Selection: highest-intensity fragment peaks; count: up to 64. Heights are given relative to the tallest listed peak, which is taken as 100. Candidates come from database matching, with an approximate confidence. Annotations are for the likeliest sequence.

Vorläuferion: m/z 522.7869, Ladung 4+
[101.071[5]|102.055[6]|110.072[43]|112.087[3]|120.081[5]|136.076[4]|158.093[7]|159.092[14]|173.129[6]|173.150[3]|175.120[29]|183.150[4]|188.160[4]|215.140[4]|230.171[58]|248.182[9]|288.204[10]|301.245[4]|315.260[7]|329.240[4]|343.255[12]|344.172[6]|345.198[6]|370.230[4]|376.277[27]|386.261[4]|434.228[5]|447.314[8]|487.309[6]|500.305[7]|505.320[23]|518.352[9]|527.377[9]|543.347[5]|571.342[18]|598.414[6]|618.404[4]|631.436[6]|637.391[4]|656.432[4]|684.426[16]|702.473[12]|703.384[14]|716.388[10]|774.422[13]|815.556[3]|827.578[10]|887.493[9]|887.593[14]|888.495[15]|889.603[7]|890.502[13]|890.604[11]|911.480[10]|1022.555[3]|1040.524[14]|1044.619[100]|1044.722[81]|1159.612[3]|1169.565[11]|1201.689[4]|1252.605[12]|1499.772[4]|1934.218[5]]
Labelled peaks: 376.277: y1; 505.320: y2; 618.404: y3; 703.384: b5; 774.422: b6; 911.480: b7; 1040.524: b8; 1169.565: b9; 487.309: y2-H2O; 370.230: b2-H2O; 1252.605: b10-H2O; 102.055: Imm-E; 110.072: Imm-H; 230.171: tag ion
Candidate: (+229.16)-ASSLDAHEETISIEK(+229.16)
How sure: 99%
Chemical formula: C84[13C]8H152N20[15N]2O32
Matched intensity: 31%
Bond coverage: 8 of 14
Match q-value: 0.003

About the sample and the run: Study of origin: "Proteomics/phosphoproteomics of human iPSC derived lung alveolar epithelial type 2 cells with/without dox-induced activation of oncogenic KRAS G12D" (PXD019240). Species: Homo sapiens. Experimental condition: strain: iPSC line with NKX2-1 GFP and SFTPC tdTomato reporters; material: iPSC-derived alveolar epithelial type 2 cells; genotype: doxycycline-inducible KRAS G12D in AAVS1; extract: whole proteome; tmt mix: doxycycline vs vehicle. The proteins were cleaved with trypsin. Source instrument: Q Exactive HF-X. Fragment m/z values are singly charged equivalents where a charge could be assigned, and as recorded otherwise.